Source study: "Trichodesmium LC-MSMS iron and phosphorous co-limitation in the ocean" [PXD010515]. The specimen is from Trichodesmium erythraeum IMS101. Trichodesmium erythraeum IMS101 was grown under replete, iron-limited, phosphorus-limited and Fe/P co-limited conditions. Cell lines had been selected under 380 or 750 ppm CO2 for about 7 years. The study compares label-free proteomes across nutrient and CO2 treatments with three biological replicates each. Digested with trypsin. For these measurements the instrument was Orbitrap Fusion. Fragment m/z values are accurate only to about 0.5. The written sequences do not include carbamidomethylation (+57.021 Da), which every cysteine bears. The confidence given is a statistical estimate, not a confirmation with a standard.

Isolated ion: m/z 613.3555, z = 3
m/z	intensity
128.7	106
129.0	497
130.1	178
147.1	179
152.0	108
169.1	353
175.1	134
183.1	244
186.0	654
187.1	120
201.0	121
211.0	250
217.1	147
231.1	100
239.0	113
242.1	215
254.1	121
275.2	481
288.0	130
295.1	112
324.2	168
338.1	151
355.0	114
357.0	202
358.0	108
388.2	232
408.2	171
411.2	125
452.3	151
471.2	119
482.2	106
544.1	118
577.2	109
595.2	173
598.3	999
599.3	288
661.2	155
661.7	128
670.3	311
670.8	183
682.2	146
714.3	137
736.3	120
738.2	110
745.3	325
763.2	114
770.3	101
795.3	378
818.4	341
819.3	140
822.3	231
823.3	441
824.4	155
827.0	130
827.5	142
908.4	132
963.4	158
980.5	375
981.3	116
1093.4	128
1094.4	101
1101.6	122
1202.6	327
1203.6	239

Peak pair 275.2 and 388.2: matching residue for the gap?
Here the gap is 113.0, a match for leucine or isoleucine (L/I) with its residue mass of 113.1.

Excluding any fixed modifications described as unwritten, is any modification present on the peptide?
Negative.

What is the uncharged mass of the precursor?
The neutral mass is 1837.045 Da, from (m/z − 1.00728) × 3.

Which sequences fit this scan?
GQISIHTENIFPIIKK
Certainty: 99%

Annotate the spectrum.
598.3 y5 | 186.0 b2 | 129.0 y1-H2O | 275.2 y2 | 980.5 b9 | 1202.6 y10 | 745.3 y6 | 670.3 y11++ | 599.3 y5 13C | 1203.6 y10 13C | 388.2 y3 | 147.1 y1 | 827.5 y14++ | 1093.4 b10 | 1101.6 y9 | 471.2 a5 | 981.3 b9 13C | 1094.4 b10 13C | 770.3 y13++

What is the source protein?
ATP-binding region, ATPase-like (Tery_4127, Q10X89), residues 8 to 23.